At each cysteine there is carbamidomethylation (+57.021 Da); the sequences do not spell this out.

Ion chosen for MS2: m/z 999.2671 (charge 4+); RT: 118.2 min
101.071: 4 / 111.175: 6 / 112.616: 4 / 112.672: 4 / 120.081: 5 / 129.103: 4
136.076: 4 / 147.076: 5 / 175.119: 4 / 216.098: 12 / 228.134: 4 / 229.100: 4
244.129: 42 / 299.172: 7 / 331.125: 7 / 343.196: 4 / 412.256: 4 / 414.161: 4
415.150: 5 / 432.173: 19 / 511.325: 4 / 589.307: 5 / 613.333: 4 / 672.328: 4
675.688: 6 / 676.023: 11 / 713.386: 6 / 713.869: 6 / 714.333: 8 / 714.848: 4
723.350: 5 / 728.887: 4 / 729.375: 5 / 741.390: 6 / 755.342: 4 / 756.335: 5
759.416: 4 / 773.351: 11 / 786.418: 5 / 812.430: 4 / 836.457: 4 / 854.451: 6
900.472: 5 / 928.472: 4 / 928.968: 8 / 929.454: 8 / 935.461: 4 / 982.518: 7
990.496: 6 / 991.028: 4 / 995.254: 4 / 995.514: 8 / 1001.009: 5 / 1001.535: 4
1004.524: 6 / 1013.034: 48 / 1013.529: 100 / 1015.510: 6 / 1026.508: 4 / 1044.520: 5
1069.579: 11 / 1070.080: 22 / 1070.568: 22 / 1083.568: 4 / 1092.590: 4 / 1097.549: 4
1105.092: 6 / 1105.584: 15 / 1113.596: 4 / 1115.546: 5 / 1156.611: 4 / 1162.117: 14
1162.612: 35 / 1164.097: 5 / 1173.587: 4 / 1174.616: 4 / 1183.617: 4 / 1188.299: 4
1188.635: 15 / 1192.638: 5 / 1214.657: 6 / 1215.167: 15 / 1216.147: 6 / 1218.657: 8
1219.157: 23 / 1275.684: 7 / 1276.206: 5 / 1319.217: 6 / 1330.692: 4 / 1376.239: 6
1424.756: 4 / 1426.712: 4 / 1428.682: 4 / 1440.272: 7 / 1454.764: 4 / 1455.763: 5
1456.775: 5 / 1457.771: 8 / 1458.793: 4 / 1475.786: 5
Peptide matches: {"TNDTPMIGTLAGANSLLNALPEEVIQHTFN[Deamidated]LKSQQAR": "85%"}
Modifications: deamidation on N30
Molecular formula: C172H281N49O58S
Calculated monoisotopic mass: 3993.0266 Da
Matched intensity: 48%
Order not shown by the fragments: T1-N2, P5-I7, G8-L10, G12-A13, P21-E22, E23-V24, I25-Q26, H27-T28, F29-K32, S33-A36
Peak annotations:
ion	m/z
y17++	1013.529
y20++	1162.612
y21++	1219.157
y18++	1070.080
b4+	432.173
y19++	1105.584
y33+++ isotope	1188.635
b2+	216.098
b7+	773.351
y17+++	676.023
LNA internal	299.172
b3+	331.125
y26++	1440.272
y22++	1275.684
y17-H2O++	1004.524
y23++	1319.217
y24++	1376.239
y13++	786.418
F immonium	120.081
b11+	1115.546
b7-NH3+	756.335
y27++	1475.786
b4-NH3+	415.150
y15++	900.472
b10+	1044.520
y5+	589.307
PM internal	229.100
LLNA internal	412.256
y11+	1330.692
b7-H2O+	755.342
b11-H2O+	1097.549
y33+++	1188.299
y1+	175.119
LN internal	228.134
Q immonium	101.071
y8-NH3+	928.472
b4-H2O+	414.161
b10-H2O+	1026.508
y9+	1092.590

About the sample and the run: The sample: material: tempeh; extract: SDS lysate, S-Trap tryptic peptides. Proteolytic enzyme: trypsin. Peptides were fragmented with HCD and the spectra were recorded on Orbitrap Exploris 480.